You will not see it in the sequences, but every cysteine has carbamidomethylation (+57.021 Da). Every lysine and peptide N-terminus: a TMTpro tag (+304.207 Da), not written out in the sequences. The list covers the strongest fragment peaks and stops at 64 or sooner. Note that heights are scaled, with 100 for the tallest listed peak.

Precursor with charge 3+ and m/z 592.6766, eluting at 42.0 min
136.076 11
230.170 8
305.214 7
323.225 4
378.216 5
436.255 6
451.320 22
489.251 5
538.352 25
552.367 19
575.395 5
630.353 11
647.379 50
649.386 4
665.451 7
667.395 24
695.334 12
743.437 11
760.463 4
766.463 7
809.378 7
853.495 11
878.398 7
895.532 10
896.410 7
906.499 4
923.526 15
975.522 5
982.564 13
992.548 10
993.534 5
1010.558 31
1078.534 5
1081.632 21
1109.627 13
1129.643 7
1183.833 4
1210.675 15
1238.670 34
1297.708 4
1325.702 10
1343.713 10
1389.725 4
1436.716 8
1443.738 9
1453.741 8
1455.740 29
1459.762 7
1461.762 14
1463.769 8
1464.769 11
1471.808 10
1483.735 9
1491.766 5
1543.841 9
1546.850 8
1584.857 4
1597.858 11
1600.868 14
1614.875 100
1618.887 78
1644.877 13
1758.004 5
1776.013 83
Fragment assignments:
1776.013 → precursor
647.379 → b3
1238.670 → b8
1010.558 → b6
538.352 → y2
667.395 → y3
451.320 → y1
1081.632 → a7
1210.675 → a8
923.526 → b5
1109.627 → b7
982.564 → a6
630.353 → b3-NH3
743.437 → b4-NH3
136.076 → Imm-Y
853.495 → y5
992.548 → b6-H2O
895.532 → a5
1325.702 → b9
766.463 → y4
1129.643 → y7
305.214 → cleaved tag
993.534 → b6-NH3
906.499 → b5-NH3
649.386 → y3-H2O
760.463 → b4
1297.708 → a9
Peptide: RADLYSVESK - 0.99
Modified residues: only the fixed ones; Share of listed intensity explained: 49%; Bonds covered: 7 of 9; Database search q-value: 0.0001; From protein: Omega-amidase NIT2 (Nit2, Q497B0); Location: 265-274; Precursor neutral mass: 1775.008 Da

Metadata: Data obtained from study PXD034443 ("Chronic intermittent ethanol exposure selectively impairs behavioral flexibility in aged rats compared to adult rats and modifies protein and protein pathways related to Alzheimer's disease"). The biological source of the sample is Rattus norvegicus. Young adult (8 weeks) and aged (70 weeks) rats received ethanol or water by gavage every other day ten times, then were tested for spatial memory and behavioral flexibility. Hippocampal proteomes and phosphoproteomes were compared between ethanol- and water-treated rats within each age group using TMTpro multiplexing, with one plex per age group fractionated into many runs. Recorded for this sample: material: hippocampus; time: aged (70 weeks old at start); tmt mix: ethanol gavage and water gavage rats; fraction: 3. The digestion used trypsin. The data come from Q Exactive HF.